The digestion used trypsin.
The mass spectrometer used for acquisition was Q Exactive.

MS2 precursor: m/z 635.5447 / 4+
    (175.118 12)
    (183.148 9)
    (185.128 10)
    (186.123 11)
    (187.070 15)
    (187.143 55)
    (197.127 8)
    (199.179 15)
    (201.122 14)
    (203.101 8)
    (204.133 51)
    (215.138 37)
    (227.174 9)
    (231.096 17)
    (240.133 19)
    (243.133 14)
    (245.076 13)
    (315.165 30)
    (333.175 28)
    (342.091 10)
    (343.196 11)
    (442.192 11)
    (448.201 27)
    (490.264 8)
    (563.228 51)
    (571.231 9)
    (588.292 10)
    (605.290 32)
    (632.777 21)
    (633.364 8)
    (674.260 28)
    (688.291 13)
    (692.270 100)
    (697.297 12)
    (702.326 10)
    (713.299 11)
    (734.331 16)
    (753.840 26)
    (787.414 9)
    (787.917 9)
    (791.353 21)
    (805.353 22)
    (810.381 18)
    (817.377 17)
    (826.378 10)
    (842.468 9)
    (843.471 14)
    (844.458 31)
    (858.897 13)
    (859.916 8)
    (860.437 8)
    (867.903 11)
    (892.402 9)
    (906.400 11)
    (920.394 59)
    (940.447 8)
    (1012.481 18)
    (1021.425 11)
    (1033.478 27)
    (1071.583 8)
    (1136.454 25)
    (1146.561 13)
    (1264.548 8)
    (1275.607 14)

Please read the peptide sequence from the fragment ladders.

The precursor is at m/z 635.5447, its charge is 4+, and its neutral mass is 2538.150 Da.

y series, read from the C-terminus, starting from water plus a proton (19.018):
y2 204.133: +185.115 = a gap, perhaps G + K
y3 333.175: +129.042 = E
y4 448.201: +115.026 = D
y5 563.228: +115.027 = D
y6 692.270: +129.042 = E
y7 805.353: +113.083 = L/I
y8 906.400: +101.047 = T
y9 1021.425: +115.025 = D
y10 1136.454: +115.029 = D
y11 1264.548: +128.094 = K
MH+ - last y ion: 1274.61 = an open gap

b-ion series, N-terminus onward, starting at 1.007 (a proton):
b? 343.196: +342.189 = a gap, perhaps R + W
b? 490.264: +147.068 = F
b? 605.290: +115.026 = D
b? 734.331: +129.041 = E
b? 791.353: +57.022 = G
b? 920.394: +129.041 = E
b? 1033.478: +113.084 = L/I
b? 1146.561: +113.083 = L/I
b? 1275.607: +129.046 = E

Reading, N- to C-terminus: {342.189}FDEGELLEKDDTLEDDE{185.115} (unresolved stretches are given as masses). Each L may be isoleucine.

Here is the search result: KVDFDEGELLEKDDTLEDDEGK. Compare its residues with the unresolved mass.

342.189: KVD, 342.190 by calculation
185.115: GK, 185.116 by calculation
The peptide's calculated mass is 2538.150 Da.

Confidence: firm, 99%
Peak assignments:
y6	692.270
b8	920.394
TL-CO internal	187.143
y5	563.228
y2	204.133
TL internal	215.138
b5	605.290
y3-H2O	315.165
y3	333.175
y6-H2O	674.260
y4	448.201
b9	1033.478
y13²⁺	753.840
y10	1136.454
y7	805.353
b7	791.353
y11²⁺	632.777
y14²⁺	810.381
b14²⁺	817.377
b6	734.331
EG internal	187.070
LL-CO internal	199.179
b11	1275.607
EL internal	243.133
b15-H2O²⁺	858.897
DE internal	245.076
b10	1146.561
y12-H2O²⁺	688.291
y12²⁺	697.297
b15²⁺	867.903
y2-H2O	186.123
y9	1021.425
y8	906.400
b3	343.196
a8	892.402
LL internal	227.174
b4	490.264
TL-H2O internal	197.127
y11	1264.548